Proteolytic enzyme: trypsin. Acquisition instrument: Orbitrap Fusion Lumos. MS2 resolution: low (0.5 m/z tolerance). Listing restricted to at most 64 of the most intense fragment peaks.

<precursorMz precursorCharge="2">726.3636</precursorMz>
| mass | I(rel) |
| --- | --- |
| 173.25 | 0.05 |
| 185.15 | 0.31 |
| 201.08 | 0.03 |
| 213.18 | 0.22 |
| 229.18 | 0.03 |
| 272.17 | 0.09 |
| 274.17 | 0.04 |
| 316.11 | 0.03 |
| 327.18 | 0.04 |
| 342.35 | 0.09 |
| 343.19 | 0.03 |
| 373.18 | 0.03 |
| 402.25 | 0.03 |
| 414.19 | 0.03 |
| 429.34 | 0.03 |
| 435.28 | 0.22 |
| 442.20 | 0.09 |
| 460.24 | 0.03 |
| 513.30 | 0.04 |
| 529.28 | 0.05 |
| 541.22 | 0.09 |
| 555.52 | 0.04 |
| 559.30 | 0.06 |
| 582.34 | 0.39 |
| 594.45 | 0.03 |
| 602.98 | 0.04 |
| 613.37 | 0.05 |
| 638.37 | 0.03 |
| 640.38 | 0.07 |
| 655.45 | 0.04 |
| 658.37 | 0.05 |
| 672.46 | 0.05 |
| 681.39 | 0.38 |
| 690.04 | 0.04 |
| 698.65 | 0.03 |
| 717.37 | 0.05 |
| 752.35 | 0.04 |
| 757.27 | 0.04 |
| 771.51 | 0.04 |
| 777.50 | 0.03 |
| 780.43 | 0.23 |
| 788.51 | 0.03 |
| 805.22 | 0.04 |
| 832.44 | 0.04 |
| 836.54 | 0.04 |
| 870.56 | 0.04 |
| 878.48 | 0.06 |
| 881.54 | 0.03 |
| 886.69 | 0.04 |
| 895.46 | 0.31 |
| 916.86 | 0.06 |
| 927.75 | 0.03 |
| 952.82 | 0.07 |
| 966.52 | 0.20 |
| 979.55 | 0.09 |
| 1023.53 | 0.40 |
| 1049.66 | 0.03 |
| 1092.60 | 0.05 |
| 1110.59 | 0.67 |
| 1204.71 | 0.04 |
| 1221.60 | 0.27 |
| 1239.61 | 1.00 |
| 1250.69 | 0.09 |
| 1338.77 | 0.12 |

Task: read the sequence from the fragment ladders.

At charge 2+, a precursor m/z of 726.3636 gives a neutral mass of 1450.713 Da.

Take water plus a proton (19.018) as the start and read the y series from the C-terminus:
y ion 435.28: +416.26 = a gap that this step does not resolve
y ion 582.34: +147.06 = F
y ion 681.39: +99.05 = V
y ion 780.43: +99.04 = V
y ion 895.46: +115.03 = D
y ion 966.52: +71.06 = A
y ion 1023.53: +57.01 = G
y ion 1110.59: +87.06 = S
y ion 1239.61: +129.02 = E
y ion 1338.77: +99.16 = V
From the final y ion to the full peptide (MH+): 112.95 = L/I

Reading the b ions from the N-terminus, with a proton (1.007) as the start:
b2 213.18: +212.17 = a gap that may be D + P, or L/I + V (this step gives no order)
b3 342.35: +129.17 = E
b4 429.34: +86.99 = S
b ion 672.46: +243.12 = a gap that may be D + K/Q, or E + N, or G + W, or R + S (this step gives no order)
b ion 771.51: +99.05 = V
b ion 870.56: +99.05 = V

What the steps support is LVESGADVVF(416.26 Da); they leave the rest open. L = Leu or Ile.

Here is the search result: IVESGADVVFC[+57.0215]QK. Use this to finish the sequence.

Gap 416.26 -> C[+57.0215]QK (416.184)
Total: 1450.713 Da calculated, 1450.713 Da from the precursor.

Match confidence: very high
Peaks accounted for: {"435.28": "y_3+ +C[+57.0215]QK", "582.34": "y_4+ +F", "681.39": "y_5+ +V", "780.43": "y_6+ +V", "895.46": "y_7+ +D", "966.52": "y_8+ +A", "1023.53": "y_9+ +G", "1110.59": "y_10+ +S", "1239.61": "y_11+ +E", "1338.77": "y_12+ +V", "213.18": "b_2+ +IV", "342.35": "b_3+ +E", "429.34": "b_4+ +S", "672.46": "b_7+ +GAD", "771.51": "b_8+ +V", "870.56": "b_9+ +V", "878.48": "y_7-NH3+", "1092.60": "y_10-H2O+", "1221.60": "y_11-H2O+", "185.15": "a_2+", "717.37": "prec-H2O++"}